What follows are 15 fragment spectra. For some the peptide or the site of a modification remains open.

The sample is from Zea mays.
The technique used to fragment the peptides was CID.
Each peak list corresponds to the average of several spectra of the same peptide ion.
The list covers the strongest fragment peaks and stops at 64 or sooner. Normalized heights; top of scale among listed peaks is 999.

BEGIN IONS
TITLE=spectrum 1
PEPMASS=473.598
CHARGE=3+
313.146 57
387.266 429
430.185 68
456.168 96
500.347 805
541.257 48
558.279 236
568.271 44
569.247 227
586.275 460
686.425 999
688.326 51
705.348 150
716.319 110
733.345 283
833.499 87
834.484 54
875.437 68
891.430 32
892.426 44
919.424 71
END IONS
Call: KDDNLFWLVLR (0.90)
Peaks accounted for: y3 = 387.266; y4 = 500.347; y5 = 686.425; y6 = 833.499; b5 = 586.275; b6 = 733.345; b7 = 919.424; b4-17 = 456.168; b5-18 = 568.271; b5-17 = 569.247; b6-17 = 716.319; a5 = 558.279; a6 = 705.348; a7 = 891.430

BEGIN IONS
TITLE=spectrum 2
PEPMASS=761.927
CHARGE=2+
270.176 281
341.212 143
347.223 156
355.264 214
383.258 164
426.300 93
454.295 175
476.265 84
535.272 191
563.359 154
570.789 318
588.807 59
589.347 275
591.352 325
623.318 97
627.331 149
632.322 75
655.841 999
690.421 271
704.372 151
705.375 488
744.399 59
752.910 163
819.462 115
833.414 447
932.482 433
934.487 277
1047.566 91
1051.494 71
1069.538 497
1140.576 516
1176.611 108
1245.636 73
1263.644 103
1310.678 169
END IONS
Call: IVGIAHVEDLESIK (0.99)
Peaks accounted for: y3 = 347.223; y4 = 476.265; y5 = 589.347; y6 = 704.372; y7 = 833.414; y8 = 932.482; y9 = 1069.538; y9(2+) = 535.272; y10 = 1140.576; y10(2+) = 570.789; y11(2+) = 627.331; y12 = 1310.678; y12(2+) = 655.841; y13(2+) = 705.375; b3 = 270.176; b4 = 383.258; b5 = 454.295; b6 = 591.352; b7 = 690.421; b8 = 819.462; b9 = 934.487; b10 = 1047.566; b11 = 1176.611; b11(2+) = 588.807; b12 = 1263.644; b12(2+) = 632.322; b12-18 = 1245.636; b12-18(2+) = 623.318; a4 = 355.264; a5 = 426.300; a6 = 563.359; prec-18(2+) = 752.910; int VGIA = 341.212

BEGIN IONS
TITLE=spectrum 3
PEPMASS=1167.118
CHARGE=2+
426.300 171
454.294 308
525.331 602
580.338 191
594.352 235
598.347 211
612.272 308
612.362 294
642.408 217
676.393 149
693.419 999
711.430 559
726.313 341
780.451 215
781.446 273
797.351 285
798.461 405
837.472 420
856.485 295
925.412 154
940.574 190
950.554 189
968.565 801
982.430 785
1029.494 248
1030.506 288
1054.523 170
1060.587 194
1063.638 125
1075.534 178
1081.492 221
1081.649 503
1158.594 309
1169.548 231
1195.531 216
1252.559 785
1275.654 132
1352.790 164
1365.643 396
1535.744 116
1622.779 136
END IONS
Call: IINIASVSGIIGNVGQANYC[Carbamidomethyl]AAK (0.99)
Peaks accounted for: y5 = 612.272; y6 = 726.313; y7 = 797.351; y8 = 925.412; y9 = 982.430; y10 = 1081.492; y11 = 1195.531; y12 = 1252.559; y13 = 1365.643; y15 = 1535.744; y16 = 1622.779; b4 = 454.294; b5 = 525.331; b6 = 612.362; b7 = 711.430; b8 = 798.461; b10 = 968.565; b11 = 1081.649; b6-18 = 594.352; b7-18 = 693.419; b8-18 = 780.451; b9-18 = 837.472; b10-18 = 950.554; b11-18 = 1063.638; a4 = 426.300; a10 = 940.574; prec-17(2+) = 1158.594

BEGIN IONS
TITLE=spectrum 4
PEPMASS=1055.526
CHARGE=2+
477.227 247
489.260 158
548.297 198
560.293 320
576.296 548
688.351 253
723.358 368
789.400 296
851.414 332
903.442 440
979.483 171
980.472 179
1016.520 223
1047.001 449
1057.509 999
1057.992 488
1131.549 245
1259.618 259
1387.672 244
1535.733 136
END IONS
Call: IFSEVFQQDINTQANDIK (0.99)
Peaks accounted for: y4 = 489.260; y5 = 560.293; y6 = 688.351; y7 = 789.400; y8 = 903.442; y9 = 1016.520; y10 = 1131.549; y11 = 1259.618; y12 = 1387.672; b4 = 477.227; b5 = 576.296; b6 = 723.358; b7 = 851.414; b8 = 979.483; a5 = 548.297; prec-17(2+) = 1047.001; b8 M+1 = 980.472

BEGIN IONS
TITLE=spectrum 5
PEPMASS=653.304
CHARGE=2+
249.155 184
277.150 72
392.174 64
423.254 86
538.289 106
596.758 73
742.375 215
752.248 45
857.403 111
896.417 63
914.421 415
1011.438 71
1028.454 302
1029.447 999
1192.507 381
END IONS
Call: IYDGDGFN[Deamidated]YIK (0.99)
Peaks accounted for: y3 = 423.254; y4 = 538.289; y6 = 742.375; y7 = 857.403; y8 = 914.421; y9 = 1029.447; y10 = 1192.507; y10(2+) = 596.758; b2 = 277.150; b3 = 392.174; y8-18 = 896.417; y9-18 = 1011.438; a2 = 249.155

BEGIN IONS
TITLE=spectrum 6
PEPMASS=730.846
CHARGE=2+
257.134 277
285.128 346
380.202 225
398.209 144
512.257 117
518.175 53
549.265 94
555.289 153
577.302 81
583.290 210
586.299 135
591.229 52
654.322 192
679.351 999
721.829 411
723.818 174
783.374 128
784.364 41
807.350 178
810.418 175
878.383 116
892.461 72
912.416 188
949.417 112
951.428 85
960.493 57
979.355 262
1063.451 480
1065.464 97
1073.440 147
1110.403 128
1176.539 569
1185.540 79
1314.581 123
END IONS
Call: HFLNAAEEC[Carbamidomethyl]LEK (0.99)
Peaks accounted for: y4 = 549.265; y6 = 807.350; y7 = 878.383; y8 = 949.417; y9 = 1063.451; y10 = 1176.539; b2 = 285.128; b3 = 398.209; b4 = 512.257; b5 = 583.290; b6 = 654.322; b7 = 783.374; b8 = 912.416; b10 = 1185.540; b11 = 1314.581; b3-18 = 380.202; a2 = 257.134; a5 = 555.289; prec-18(2+) = 721.829

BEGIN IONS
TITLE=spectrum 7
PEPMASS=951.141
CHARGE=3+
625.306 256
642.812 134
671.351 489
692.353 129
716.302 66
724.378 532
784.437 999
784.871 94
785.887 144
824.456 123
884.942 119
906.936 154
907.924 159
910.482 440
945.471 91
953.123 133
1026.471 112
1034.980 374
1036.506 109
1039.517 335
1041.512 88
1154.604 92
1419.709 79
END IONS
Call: ILVTDELPSGQMVDQWESVVYDTVK (0.90)
Peaks accounted for: y5 = 625.306; y6 = 724.378; y8 = 910.482; y9 = 1039.517; b6 = 671.351; b7 = 784.437

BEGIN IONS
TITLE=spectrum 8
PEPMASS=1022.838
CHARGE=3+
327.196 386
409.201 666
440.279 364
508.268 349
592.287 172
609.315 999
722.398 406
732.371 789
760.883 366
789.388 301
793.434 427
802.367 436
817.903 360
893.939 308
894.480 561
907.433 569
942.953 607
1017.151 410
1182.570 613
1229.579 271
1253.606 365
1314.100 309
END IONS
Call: IAAAINYGDHGTTFGGGPLAC[Carbamidomethyl]QTAITVFDK (0.90)
Peaks accounted for: y3 = 409.201; y4 = 508.268; y5 = 609.315; y6 = 722.398; y7 = 793.434; y8 = 894.480; y10 = 1182.570; y11 = 1253.606; y13(2+) = 732.371; y14(2+) = 760.883; y15(2+) = 789.388; y16(2+) = 817.903; y25(2+) = 1314.100; b4 = 327.196; b5 = 440.279; b17(2+) = 802.367; b19(2+) = 907.433; b20(2+) = 942.953; b25(2+) = 1229.579; y5-17 = 592.287; prec-17(3+) = 1017.151

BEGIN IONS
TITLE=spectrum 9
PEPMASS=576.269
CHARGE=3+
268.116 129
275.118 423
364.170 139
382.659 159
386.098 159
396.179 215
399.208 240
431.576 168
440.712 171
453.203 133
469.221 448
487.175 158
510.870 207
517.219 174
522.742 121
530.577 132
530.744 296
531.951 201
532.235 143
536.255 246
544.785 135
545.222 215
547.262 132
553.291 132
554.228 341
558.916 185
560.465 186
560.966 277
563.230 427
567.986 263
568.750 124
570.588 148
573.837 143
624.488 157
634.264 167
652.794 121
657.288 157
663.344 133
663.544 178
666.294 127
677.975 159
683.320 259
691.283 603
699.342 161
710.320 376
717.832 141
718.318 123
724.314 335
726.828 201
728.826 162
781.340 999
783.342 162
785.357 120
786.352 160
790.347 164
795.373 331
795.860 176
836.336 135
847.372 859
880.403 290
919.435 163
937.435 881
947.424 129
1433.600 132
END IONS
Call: HHSSGGAGVGVGGMHHSR (0.99)
Peaks accounted for: y3 = 399.208; y4 = 536.255; y6 = 724.314; y7 = 781.340; y8 = 880.403; y8(2+) = 440.712; y9 = 937.435; y9(2+) = 469.221; y11(2+) = 547.262; y15(2+) = 683.320; y16(2+) = 726.828; y17(2+) = 795.373; y17(3+) = 530.577; b2 = 275.118; b6 = 563.230; b7 = 634.264; b8 = 691.283; b9 = 790.347; b10 = 847.372; b13(2+) = 530.744; y7-17(2+) = 382.659; y9-18 = 919.435; y16-18(2+) = 717.832; y16-17(2+) = 718.318; y17-18(2+) = 786.352; b6-18 = 545.222; prec-17(3+) = 570.588

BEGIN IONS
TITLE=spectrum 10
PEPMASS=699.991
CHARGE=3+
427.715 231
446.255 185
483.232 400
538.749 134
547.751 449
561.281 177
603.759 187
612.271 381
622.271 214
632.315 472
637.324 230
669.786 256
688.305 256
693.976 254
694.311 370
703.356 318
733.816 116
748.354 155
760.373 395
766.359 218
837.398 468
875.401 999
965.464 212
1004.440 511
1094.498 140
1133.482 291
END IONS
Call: HKLEEEAQEEN[Deamidated]GAADTTPK (0.99)
Peaks accounted for: y4 = 446.255; y5 = 561.281; y6 = 632.315; y7 = 703.356; y8 = 760.373; y9 = 875.401; y10 = 1004.440; y11 = 1133.482; b5 = 637.324; b6 = 766.359; b7 = 837.398; b8 = 965.464; b8(2+) = 483.232; b9 = 1094.498; b9(2+) = 547.751; b10(2+) = 612.271; b11(2+) = 669.786; b13(2+) = 733.816; y12-18(2+) = 622.271; b6-18 = 748.354; b9-18(2+) = 538.749; b10-17(2+) = 603.759; prec-18(3+) = 693.976; prec-17(3+) = 694.311

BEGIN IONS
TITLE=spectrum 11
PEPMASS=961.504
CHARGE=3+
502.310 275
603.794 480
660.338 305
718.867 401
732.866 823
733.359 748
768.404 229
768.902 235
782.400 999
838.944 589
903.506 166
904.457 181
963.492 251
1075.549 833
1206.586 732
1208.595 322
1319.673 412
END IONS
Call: LENLGYGHLLEGPAVIMN[Deamidated]GNSTVIIEK (0.55)
Peaks accounted for: y4 = 502.310; y8 = 903.506; y10 = 1075.549; y11 = 1206.586; y11(2+) = 603.794; y12 = 1319.673; y12(2+) = 660.338; b14(2+) = 732.866; b15(2+) = 782.400; b16(2+) = 838.944; b17(2+) = 904.457; b14(2+) M+1 = 733.359

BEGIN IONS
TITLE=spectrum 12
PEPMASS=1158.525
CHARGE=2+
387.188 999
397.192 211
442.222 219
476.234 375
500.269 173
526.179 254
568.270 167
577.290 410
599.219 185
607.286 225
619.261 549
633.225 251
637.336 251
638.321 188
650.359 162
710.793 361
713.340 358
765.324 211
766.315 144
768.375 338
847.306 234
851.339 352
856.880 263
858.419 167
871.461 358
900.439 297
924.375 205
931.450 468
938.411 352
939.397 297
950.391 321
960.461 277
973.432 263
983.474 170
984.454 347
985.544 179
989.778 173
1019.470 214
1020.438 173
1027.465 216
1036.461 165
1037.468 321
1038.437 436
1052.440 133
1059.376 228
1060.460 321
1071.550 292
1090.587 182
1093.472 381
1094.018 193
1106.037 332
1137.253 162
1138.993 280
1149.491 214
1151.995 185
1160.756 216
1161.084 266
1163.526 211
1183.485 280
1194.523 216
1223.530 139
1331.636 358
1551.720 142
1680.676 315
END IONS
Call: LEQAYC[Carbamidomethyl]GTIGYEYMHIPDR (0.99)
Peaks accounted for: y3 = 387.188; y4 = 500.269; y5 = 637.336; y6 = 768.375; y7 = 931.450; y8 = 1060.460; y9 = 1223.530; y13 = 1551.720; y16(2+) = 973.432; y17(2+) = 1037.468; b4 = 442.222; b6 = 765.324; b9 = 1036.461; b10 = 1093.472; b9-17 = 1019.470; prec-18(2+) = 1149.491; b6 M+1 = 766.315

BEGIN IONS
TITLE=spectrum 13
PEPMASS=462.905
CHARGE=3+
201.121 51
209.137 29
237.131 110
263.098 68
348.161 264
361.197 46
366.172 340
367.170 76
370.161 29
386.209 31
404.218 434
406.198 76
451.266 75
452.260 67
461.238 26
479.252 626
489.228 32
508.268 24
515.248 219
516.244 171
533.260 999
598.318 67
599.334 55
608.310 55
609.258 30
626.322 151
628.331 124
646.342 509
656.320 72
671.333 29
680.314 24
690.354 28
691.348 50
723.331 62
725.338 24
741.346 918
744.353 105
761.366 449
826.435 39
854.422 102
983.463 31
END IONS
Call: HVELFDLETQR (0.99)
Peaks accounted for: y3 = 404.218; y4 = 533.260; y5 = 646.342; y6 = 761.366; b2 = 237.131; b3 = 366.172; b4 = 479.252; b5 = 626.322; b6 = 741.346; b7 = 854.422; b8 = 983.463; y3-18 = 386.209; y4-18 = 515.248; y5-18 = 628.331; b3-18 = 348.161; b4-18 = 461.238; b5-18 = 608.310; b6-18 = 723.331; a2 = 209.137; a4 = 451.266; a5 = 598.318; a7 = 826.435; int FD = 263.098; b3 M+1 = 367.170

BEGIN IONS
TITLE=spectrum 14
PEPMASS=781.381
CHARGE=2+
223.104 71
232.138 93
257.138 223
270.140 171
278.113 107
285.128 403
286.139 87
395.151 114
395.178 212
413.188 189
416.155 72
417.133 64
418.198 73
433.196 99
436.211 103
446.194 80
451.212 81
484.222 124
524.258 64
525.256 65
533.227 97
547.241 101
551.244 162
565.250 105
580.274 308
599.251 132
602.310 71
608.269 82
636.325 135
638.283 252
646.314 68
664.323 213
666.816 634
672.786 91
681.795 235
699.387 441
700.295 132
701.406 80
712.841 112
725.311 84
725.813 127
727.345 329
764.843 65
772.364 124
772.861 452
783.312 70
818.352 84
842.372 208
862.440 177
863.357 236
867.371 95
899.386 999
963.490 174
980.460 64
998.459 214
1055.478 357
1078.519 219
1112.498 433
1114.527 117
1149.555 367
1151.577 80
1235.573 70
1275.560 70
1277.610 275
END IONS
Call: HFQADTYPWIQR (0.99)
Peaks accounted for: y5 = 699.387; y6 = 862.440; y7 = 963.490; y8 = 1078.519; y9 = 1149.555; y10 = 1277.610; y11(2+) = 712.841; b2 = 285.128; b3 = 413.188; b4 = 484.222; b5 = 599.251; b6 = 700.295; b7 = 863.357; b3-18 = 395.178; a2 = 257.138; prec-18(2+) = 772.364; prec-17(2+) = 772.861

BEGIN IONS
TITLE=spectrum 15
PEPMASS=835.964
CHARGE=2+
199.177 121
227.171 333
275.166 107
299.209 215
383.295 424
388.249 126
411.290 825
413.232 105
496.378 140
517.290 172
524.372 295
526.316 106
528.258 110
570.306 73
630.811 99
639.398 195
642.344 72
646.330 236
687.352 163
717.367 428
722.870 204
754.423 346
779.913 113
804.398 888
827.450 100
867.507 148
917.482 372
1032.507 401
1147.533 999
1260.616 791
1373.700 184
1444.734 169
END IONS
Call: ILAILDDLSAEELGAK (0.99)
Peaks accounted for: y3 = 275.166; y4 = 388.249; y5 = 517.290; y6 = 646.330; y7 = 717.367; y8 = 804.398; y9 = 917.482; y10 = 1032.507; y11 = 1147.533; y12 = 1260.616; y12(2+) = 630.811; y13 = 1373.700; y13(2+) = 687.352; y14 = 1444.734; y14(2+) = 722.870; b2 = 227.171; b4 = 411.290; b5 = 524.372; b6 = 639.398; b7 = 754.423; b8 = 867.507; a2 = 199.177; a4 = 383.295; a5 = 496.378; int AILD = 413.232